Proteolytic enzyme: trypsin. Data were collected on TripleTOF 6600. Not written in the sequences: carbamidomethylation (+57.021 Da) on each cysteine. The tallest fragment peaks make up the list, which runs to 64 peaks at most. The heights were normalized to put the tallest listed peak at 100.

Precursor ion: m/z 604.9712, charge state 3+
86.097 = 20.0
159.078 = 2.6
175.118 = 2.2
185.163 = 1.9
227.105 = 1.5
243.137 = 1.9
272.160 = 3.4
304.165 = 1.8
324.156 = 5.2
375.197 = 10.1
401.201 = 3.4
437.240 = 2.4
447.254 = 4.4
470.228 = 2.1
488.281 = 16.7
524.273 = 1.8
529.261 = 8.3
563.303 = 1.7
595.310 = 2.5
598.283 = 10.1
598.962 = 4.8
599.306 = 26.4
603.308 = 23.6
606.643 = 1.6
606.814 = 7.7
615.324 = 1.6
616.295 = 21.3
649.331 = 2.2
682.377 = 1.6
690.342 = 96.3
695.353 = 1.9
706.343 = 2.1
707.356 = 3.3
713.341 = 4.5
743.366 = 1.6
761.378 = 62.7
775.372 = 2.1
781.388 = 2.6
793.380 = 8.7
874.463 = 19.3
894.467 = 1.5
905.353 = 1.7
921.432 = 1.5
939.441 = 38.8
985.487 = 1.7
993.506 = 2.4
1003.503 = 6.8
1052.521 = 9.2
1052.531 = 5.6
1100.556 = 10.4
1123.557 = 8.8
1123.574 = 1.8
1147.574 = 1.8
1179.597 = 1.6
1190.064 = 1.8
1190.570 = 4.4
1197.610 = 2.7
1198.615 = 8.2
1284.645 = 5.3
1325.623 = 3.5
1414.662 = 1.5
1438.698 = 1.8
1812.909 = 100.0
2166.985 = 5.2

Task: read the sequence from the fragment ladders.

Precursor at m/z 604.9712 and 3+, hence neutral mass 1811.892 Da.

Starting from water plus a proton (19.018), the y series reads from the C-terminus:
y1 175.118: +156.100 = R
y2 304.165: +129.047 = E
y3 375.197: +71.032 = A
y4 488.281: +113.084 = L/I
y5 603.308: +115.027 = D
y6 690.342: +87.034 = S
y7 761.378: +71.036 = A
y8 874.463: +113.085 = L/I
y9 1003.503: +129.040 = E
y10 1100.556: +97.053 = P
y11 1197.610: +97.054 = P
y12 1284.645: +87.035 = S
Delta (MH+ - last y): 528.25 = a gap, not read here

b ladder, read from the N-terminal end, beginning with a proton (1.007):
b2 159.078: +158.071 = a gap consistent with A + S, or G + T
b3 272.160: +113.082 = L/I
b4 401.201: +129.041 = E
b5 529.261: +128.060 = Q
b6 616.295: +87.034 = S
b7 713.341: +97.046 = P
b9 939.441: +226.100 = a gap consistent with E + P
b10 1052.521: +113.080 = L/I
b11 1123.557: +71.036 = A
b13 1325.623: +202.066 = a gap consistent with A + M, or D + S
b14 1438.698: +113.075 = L/I
The whole peptide (MH+ - H2O) lies 356.19 above the last b ion, matching a gap, not read here

Putting the steps together: <158.071>LEQSPPELASDLAER. This is not a full sequence. Any L could be I.

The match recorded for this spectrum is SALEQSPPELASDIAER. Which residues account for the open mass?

158.071: SA, 158.069 by calculation
Whole peptide: calculated 1811.890 Da, measured 1811.892.

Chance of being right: 99%
Ions assigned:
175.118 → y1
304.165 → y2
375.197 → y3
488.281 → y4
603.308 → y5
690.342 → y6
761.378 → y7
874.463 → y8
1003.503 → y9
1100.556 → y10
1197.610 → y11
599.306 → y11(2+)
1284.645 → y12
159.078 → b2
272.160 → b3
401.201 → b4
529.261 → b5
616.295 → b6
713.341 → b7
939.441 → b9
1052.521 → b10
1123.557 → b11
1325.623 → b13
1438.698 → b14
743.366 → y7-H2O
985.487 → y9-H2O
1179.597 → y11-H2O
598.283 → b6-H2O
793.380 → b8-NH3
921.432 → b9-H2O
598.962 → parent-H2O(3+)
324.156 → internal PPE
437.240 → internal PPEL
595.310 → internal PPELAS
86.097 → L/I immonium